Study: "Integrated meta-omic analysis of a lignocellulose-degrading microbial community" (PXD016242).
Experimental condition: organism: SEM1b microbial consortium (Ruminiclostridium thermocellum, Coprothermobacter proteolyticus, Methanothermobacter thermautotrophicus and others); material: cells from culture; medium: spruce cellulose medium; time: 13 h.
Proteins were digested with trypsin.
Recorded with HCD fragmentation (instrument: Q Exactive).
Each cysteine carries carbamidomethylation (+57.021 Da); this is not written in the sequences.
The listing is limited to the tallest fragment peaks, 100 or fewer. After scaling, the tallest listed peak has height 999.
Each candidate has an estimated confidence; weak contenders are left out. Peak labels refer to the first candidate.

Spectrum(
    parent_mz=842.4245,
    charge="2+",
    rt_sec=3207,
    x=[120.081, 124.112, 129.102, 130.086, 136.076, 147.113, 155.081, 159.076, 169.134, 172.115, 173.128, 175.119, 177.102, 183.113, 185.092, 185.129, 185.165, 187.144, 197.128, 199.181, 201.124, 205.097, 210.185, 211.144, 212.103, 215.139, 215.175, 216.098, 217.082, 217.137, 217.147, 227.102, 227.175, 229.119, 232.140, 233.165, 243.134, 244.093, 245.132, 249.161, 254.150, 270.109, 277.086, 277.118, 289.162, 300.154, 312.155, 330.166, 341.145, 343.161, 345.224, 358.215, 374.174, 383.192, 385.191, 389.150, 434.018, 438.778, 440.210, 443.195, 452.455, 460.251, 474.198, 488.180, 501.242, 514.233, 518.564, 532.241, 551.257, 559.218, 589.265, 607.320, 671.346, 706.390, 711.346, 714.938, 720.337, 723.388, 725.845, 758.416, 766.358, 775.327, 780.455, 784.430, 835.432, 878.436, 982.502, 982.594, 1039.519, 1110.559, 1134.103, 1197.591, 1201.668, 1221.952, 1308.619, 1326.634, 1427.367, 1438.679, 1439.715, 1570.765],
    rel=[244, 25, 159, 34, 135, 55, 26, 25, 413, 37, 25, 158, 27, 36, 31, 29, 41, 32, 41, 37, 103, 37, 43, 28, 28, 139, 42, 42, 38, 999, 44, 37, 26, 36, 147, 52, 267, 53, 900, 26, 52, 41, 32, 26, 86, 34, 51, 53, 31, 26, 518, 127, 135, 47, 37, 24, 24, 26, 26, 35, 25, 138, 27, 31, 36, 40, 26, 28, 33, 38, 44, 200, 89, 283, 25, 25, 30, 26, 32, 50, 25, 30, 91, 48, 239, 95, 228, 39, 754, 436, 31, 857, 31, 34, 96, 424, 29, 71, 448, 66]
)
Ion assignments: 120.081 [imm. F]; 159.076 [int. SA]; 175.119 [y1]; 177.102 [int. GF-28]; 201.124 [int. EV-28]; 205.097 [int. GF]; 215.139 [int. LE-28]; 216.098 [int. SAG]; 217.082 [int. ES]; 217.137 [a2]; 229.119 [int. EV]; 232.140 [y2]; 243.134 [int. LE]; 245.132 [b2]; 277.118 [int. FE]; 312.155 [int. LES-18]; 330.166 [int. LES]; 345.224 [y3]; 358.215 [b3]; 374.174 [int. MLE]; 460.251 [y4]; 607.320 [y5]; 706.390 [y6]; 835.432 [y7]; 982.502 [y8]; 1039.519 [y9]; 1110.559 [y10]; 1197.591 [y11]; 1308.619 [y12-18]; 1326.634 [y12]; 1439.715 [y13]; 1570.765 [y14]
Match: IMLESAGFEVFDLGR
How sure: 99%
Modified residues: none; Elemental formula: C76H118N18O23S; Monoisotopic mass: 1682.8338 Da; Share of listed intensity explained: 72%; Cleavages seen: 14 of 14; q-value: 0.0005; Protein: Cobalamin B12-binding domain protein (Cthe_2784, A3DJ54); Species: Acetivibrio thermocellus; Neutral mass: 1682.834 Da; Residues the ladder does not order: none